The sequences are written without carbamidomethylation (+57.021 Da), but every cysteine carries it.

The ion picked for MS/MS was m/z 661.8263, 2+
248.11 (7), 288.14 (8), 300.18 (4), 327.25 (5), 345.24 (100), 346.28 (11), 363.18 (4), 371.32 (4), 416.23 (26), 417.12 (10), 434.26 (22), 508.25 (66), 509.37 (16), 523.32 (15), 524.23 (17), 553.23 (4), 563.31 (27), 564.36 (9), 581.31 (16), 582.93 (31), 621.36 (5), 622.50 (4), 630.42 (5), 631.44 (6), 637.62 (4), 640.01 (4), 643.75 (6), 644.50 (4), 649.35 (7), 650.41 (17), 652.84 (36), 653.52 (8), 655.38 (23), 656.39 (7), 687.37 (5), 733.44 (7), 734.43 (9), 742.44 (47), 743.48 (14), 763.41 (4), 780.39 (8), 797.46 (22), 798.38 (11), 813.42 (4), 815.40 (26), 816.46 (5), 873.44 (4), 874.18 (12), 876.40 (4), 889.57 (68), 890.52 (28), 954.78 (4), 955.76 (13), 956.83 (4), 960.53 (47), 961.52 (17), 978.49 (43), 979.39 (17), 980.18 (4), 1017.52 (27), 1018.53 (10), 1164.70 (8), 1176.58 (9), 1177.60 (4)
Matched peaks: y2 (248.11); y3 (345.24); y4 (508.25); y5 (655.38); y6 (742.44); y7 (889.57); y8 (960.53); y9 (1017.52); y10 (1164.70); y10²⁺ (582.93); b4 (363.18); b5 (434.26); b6 (581.31); b8 (815.40); b9 (978.49); b11 (1176.58); y3-H2O (327.25); b3-H2O (288.14); b5-H2O (416.23); b6-H2O (563.31); b7-H2O (650.41); b8-H2O (797.46); a6 (553.23); p-H2O²⁺ (652.84); b5-H2O+i (417.12); y4+i (509.37); b6-H2O+i (564.36); y5+i (656.39); y6+i (743.48); b8-H2O+i (798.38); b8+i (816.46); y7+i (890.52); y8+i (961.52); b9+i (979.39); y9+i (1018.53); b11+i (1177.60)
Call: GTFGAFSFYPTK
Estimated confidence: confident
Modified residues: none | Monoisotopic mass: 1321.6343 Da | Precursor error: +2.8 ppm | Explained intensity: 82% | Peptide ends: one end was not made by the enzyme

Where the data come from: This sample is of Cutibacterium granulosum DSM 20700 origin. The protein sample was treated with trypsin for digestion. MS/MS on Orbitrap Fusion Lumos, fragmentation by CID. Fragment masses are of low resolution, good to about 0.5 m/z.